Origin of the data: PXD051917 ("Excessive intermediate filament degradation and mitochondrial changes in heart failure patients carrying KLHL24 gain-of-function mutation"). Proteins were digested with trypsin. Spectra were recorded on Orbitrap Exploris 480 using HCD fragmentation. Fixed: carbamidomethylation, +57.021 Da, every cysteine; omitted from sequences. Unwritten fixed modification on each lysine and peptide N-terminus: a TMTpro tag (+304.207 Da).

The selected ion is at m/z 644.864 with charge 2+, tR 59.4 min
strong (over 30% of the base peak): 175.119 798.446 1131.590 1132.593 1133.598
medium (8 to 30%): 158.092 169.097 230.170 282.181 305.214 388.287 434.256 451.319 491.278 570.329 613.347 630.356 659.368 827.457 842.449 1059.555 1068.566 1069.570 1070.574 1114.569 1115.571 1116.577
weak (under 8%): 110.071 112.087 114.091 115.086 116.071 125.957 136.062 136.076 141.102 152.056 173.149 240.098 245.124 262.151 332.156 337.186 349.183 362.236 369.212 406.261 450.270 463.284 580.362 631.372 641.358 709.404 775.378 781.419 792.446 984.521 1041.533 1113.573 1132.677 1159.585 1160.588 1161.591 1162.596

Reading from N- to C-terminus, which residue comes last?
It is arginine (R).

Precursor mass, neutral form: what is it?
Mass (neutral) 1287.713 Da, computed as (m/z − 1.00728) × 2.

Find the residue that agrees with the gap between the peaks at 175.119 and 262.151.
The distance between the peaks is 87.032, which fits the residue mass of serine (S), 87.032.

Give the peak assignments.
175.12 is y1 +R; 262.15 is y2 +S; 349.18 is y3 +S; 630.36 is y6 +PAL; 798.45 is y8 +PA; 362.24 is b1 +G; 491.28 is b2 +E; 659.37 is b4 +PA; 827.46 is b6 +PA; 158.09 is y1-NH3; 245.12 is y2-NH3; 332.16 is y3-NH3; 781.42 is y8-NH3; 641.36 is b4-H2O; 463.28 is a2; 631.37 is a4; 282.18 is internal PAL; 337.19 is internal PAPA; 369.21 is internal PALS; 450.27 is internal PAPAL; 112.09 is imm R-NH3; 305.21 is tag ion

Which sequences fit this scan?
GEPAPALSSR (very high)

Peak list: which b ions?
b1, b2, b4 and b6.

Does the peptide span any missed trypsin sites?
Missed sites: 0.

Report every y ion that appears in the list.
y1, y2, y3, y6 and y8.